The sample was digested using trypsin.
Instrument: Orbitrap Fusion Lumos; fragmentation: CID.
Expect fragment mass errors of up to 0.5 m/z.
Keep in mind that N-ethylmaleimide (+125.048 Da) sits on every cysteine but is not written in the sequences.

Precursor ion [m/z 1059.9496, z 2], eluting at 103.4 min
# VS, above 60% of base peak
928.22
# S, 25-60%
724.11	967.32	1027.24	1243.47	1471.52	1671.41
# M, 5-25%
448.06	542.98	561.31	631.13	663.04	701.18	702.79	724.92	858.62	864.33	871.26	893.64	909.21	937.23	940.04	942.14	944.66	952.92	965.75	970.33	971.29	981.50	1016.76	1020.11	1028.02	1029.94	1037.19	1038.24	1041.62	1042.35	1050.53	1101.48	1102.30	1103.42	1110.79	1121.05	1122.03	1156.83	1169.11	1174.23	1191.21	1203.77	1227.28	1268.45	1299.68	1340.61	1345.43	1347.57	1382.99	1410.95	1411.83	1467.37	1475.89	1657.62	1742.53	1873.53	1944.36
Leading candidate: ANFEGECSEVGM[Oxidation]YLAMAR
Certainty: very strong
Mods: oxidation on M12
Calculated monoisotopic mass: 2117.8856 Da
Precursor mass error: -0.5 ppm
Matched intensity: 42%
Backbone bonds with an ion: 13 of 17
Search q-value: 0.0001
Interpreted peaks:
| m/z | ion |
|---|---|
| 448.06 | y4 |
| 561.31 | y5 |
| 631.13 | b6-17 |
| 724.11 | y6 |
| 724.92 | y6 isotope |
| 871.26 | y7 |
| 893.64 | y15^2+ |
| 928.22 | y8 |
| 967.32 | y16^2+ |
| 1027.24 | y9 |
| 1174.23 | b10-17 |
| 1191.21 | b10 |
| 1243.47 | y11 |
| 1471.52 | y12 |
| 1657.62 | y14 |
| 1671.41 | b14 |
| 1742.53 | b15 |
| 1873.53 | b16 |